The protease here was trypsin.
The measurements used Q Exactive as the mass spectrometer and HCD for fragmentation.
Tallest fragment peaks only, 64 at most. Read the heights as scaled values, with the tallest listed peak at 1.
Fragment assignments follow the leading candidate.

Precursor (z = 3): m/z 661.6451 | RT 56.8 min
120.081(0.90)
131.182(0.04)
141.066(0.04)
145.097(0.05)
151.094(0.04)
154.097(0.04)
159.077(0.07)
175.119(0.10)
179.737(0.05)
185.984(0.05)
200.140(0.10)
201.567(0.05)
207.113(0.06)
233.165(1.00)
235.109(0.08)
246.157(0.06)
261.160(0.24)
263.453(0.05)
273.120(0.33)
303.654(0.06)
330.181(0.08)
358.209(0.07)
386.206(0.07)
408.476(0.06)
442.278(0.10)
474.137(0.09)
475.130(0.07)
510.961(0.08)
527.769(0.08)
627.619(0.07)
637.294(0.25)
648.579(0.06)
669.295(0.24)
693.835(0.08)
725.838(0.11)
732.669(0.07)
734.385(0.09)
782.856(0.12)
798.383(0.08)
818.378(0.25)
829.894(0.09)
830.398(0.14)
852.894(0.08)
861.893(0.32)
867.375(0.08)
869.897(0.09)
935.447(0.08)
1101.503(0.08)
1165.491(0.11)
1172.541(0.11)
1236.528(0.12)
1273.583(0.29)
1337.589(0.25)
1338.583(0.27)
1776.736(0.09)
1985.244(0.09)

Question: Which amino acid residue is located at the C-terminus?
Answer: Arginine (R)

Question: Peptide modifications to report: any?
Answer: Yes, it has oxidation on M14.

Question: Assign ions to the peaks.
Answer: y1 +R (175.119), y2 +A (246.157), y6 (798.383), y7 +H (935.447), y9 +DD (1165.491), y10 +A (1236.528), y11 +T (1337.589), y11²⁺ (669.295), y12²⁺ +I (725.838), y13²⁺ +N (782.856), y14²⁺ +A (818.378), y15²⁺ +S (861.893), b2 +IF (261.160), y4-CH4SO (442.278), y6-CH4SO (734.385), y9-CH4SO (1101.503), y10-CH4SO (1172.541), y11-CH4SO (1273.583), y11-CH4SO²⁺ (637.294), y12-CH4SO²⁺ (693.835), y15-CH4SO²⁺ (829.894), y15-H2O²⁺ (852.894), b3-H2O (330.181), a2 (233.165), int(SA-H2O) (141.066), int(SA) (159.077), int(FS-CO) (207.113), int(FS) (235.109), int(SAN) (273.120), int(SANI) (386.206), imm(F) (120.081), y15-CH4SO²⁺ iso1 (830.398), y11 iso1 (1338.583)

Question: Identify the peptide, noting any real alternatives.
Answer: {"IFSANITADDHYEM[+15.9949]LAR": "confident"}

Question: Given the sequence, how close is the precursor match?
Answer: Since the calculated m/z is 661.6474, the error works out to -3.5 ppm.